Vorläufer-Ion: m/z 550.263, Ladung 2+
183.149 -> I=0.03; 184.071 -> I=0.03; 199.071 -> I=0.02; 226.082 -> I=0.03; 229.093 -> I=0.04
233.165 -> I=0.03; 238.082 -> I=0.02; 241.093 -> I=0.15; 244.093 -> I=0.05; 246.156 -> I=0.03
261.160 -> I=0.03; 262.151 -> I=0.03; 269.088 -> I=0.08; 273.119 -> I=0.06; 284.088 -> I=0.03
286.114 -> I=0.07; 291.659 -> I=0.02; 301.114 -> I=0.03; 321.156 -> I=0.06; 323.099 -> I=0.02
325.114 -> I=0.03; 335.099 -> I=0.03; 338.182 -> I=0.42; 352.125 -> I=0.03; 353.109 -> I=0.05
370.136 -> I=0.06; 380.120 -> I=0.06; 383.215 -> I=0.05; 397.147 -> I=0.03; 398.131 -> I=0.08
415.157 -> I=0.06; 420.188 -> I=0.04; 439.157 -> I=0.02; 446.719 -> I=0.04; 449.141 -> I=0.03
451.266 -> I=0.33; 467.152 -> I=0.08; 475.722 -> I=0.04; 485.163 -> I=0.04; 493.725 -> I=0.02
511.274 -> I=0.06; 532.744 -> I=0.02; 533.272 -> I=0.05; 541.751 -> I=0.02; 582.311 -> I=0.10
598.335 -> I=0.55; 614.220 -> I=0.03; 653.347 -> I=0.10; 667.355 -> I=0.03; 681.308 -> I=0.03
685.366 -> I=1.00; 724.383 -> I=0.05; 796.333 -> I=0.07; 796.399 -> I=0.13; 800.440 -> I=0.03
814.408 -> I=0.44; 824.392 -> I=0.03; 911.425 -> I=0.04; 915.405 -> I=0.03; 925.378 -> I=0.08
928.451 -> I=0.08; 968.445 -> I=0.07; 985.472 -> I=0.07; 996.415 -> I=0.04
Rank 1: GGGNESFIYR
Confidence: secure
Alternative assignments: none
PTMs: none | Monoisotopic mass: 1098.5094 Da | Explained intensity: 69% | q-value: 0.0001 | Protein: Exocyst complex component EXO84 (CTHT_0034630, G0S6E5)
Peak labels: [(226.082, "internal NE-18"), (229.093, "internal GGN"), (233.165, "internal FI-28"), (244.093, "internal NE"), (261.160, "internal FI"), (269.088, "b4-17"), (286.114, "b4"), (301.114, "internal GNE"), (321.156, "y2-17"), (338.182, "y2"), (397.147, "b5-18"), (398.131, "b5-17"), (415.157, "b5"), (451.266, "y3"), (485.163, "b6-17"), (541.751, "prec-17^2+"), (598.335, "y4"), (667.355, "y5-18"), (685.366, "y5"), (796.399, "y6-18"), (814.408, "y6"), (911.425, "y7-17"), (928.451, "y7"), (968.445, "y8-17"), (985.472, "y8")]

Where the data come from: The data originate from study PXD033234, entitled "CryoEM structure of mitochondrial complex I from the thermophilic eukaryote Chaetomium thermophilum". The analysed material came from Thermochaetoides thermophila. Purified complex I reduced with TCEP, alkylated with IAA, digested on S-Trap, C18 desalted; nanoLC on 50 cm C18 column, 45 min gradient, Orbitrap Fusion Lumos data-dependent HCD. Sample conditions: material: purified mitochondrial complex I. Cleaved with trypsin. Spectra were recorded on Orbitrap Fusion Lumos using HCD fragmentation.